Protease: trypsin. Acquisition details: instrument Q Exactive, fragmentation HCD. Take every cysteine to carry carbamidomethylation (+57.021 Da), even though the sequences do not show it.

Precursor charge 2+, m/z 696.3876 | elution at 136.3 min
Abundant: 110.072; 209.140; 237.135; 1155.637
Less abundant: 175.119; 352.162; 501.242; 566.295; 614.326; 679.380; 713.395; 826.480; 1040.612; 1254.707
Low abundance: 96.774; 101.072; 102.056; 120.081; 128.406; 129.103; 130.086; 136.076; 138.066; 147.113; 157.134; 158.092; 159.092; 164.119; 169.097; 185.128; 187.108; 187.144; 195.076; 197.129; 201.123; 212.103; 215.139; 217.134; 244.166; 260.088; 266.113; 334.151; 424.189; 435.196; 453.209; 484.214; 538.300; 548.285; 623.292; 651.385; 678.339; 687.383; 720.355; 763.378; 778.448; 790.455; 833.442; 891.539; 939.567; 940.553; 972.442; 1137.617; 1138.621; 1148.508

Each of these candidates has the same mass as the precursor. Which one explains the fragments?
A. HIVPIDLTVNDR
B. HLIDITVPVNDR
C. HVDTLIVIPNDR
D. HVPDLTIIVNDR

Candidate C: HVDTLIVIPNDR. For the b and y ions, the match counts are 2 for A, 2 for B, 16 for C and 4 for D.

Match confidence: near certain
Assigned peaks: {"y1 +R": 175.119, "y4 +PND": 501.242, "y5 +I": 614.326, "y6 +V": 713.395, "y7 +I": 826.480, "y8 +L": 939.567, "y9 +T": 1040.612, "y10 +D": 1155.637, "y11 +V": 1254.707, "b2 +HV": 237.135, "b3 +D": 352.162, "b4 +T": 453.209, "b5 +L": 566.295, "b6 +I": 679.380, "b7 +V": 778.448, "b8 +I": 891.539, "y1-NH3": 158.092, "y4-NH3": 484.214, "y10-H2O": 1137.617, "y10-NH3": 1138.621, "b3-H2O": 334.151, "b4-H2O": 435.196, "b5-H2O": 548.285, "a2": 209.140, "a5": 538.300, "a6": 651.385, "p-H2O²⁺": 687.383, "internal-TL-CO": 187.144, "internal-TL-H2O": 197.129, "internal-PN": 212.103, "internal-TL": 215.139, "Imm-H": 110.072}